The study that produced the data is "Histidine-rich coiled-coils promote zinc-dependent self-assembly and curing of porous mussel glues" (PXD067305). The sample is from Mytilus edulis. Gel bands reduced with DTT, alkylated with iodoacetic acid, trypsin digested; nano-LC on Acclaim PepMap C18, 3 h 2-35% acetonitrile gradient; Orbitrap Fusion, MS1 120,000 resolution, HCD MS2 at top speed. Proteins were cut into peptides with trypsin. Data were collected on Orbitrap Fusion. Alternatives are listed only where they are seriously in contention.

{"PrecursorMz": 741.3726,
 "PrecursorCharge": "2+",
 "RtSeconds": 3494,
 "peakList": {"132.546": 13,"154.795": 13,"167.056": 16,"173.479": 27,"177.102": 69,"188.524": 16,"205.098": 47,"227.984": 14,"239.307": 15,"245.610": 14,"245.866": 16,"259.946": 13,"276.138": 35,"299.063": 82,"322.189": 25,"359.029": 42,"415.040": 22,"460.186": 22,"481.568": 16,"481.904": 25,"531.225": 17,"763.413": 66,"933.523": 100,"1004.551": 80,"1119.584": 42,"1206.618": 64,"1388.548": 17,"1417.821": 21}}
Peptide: GFASDAGINDLVFR
Confidence: 0.99
Not ruled out: none close
Chemical formula: C66H100N18O21; Explained intensity: 60%; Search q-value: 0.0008; Source protein: Uncharacterized protein (MEDL_48358, A0A8S3TQ41); Protein positions: 1274-1287; Stretches of unproven order: G1-F2, G7-I8, N9-V12, F13-R14
Annotated peaks: 322.189 is y2+ +FR, 763.413 is y6+, 933.523 is y8+ +GI, 1004.551 is y9+ +A, 1119.584 is y10+ +D, 1206.618 is y11+ +S, 205.098 is b2+ +GF, 276.138 is b3+ +A, 460.186 is b5-H2O+, 531.225 is b6-H2O+, 177.102 is a2+